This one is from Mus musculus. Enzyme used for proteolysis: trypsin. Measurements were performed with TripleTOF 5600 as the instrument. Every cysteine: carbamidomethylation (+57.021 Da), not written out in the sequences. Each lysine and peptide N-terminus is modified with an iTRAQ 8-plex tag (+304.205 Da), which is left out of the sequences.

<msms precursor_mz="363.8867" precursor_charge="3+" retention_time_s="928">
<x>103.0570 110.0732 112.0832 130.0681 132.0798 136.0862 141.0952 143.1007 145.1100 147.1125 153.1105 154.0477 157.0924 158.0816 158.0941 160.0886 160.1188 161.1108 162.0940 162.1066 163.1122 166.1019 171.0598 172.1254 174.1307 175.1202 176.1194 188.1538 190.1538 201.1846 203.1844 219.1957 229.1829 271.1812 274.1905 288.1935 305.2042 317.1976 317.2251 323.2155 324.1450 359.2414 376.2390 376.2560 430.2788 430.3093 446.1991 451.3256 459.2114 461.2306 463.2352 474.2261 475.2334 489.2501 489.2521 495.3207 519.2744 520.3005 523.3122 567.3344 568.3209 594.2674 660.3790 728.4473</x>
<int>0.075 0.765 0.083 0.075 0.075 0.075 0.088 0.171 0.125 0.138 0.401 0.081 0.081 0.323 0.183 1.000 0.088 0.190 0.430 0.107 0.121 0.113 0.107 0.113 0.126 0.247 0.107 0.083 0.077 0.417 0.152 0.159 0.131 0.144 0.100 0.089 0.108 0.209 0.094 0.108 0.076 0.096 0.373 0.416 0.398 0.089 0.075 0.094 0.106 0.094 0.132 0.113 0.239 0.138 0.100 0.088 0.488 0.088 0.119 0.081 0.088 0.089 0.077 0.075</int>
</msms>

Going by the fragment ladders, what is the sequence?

For precursor m/z 363.8867 and charge 3+: neutral mass 1088.638 Da.

In the y series, reading runs from the C-terminus and begins at water plus a proton (19.018):
y1 175.1202: +156.1024 = R
y3 359.2414: +184.1212 = tentatively A + L/I, order unknown
y4 430.2788: +71.0374 = A
y5 567.3344: +137.0556 = H
Delta (MH+ - last y): 522.31 = tentatively A + F, after taking off the terminal +304.21, order unknown

The b-ion series, read from the N-terminus, with a start of 1.007 (one proton):
b1 376.2560: +375.2487 = A with the terminal +304.21
b2 523.3122: +147.0562 = F
b3 660.3790: +137.0668 = H

Combined: AFHA[184.1212]R. These steps give only the mass of each gap.

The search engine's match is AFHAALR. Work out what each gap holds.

AL accounts for the 184.1212 gap (calc. 184.121).
Peptide mass: 1088.640 Da (calculated).

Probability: 95%
Interpreted peaks: 175.1202 y1, 359.2414 y3, 430.2788 y4, 567.3344 y5, 376.2560 b1, 523.3122 b2, 660.3790 b3, 158.0941 y1-NH3, 271.1812 y2-NH3, 495.3207 a2, 110.0732 H immonium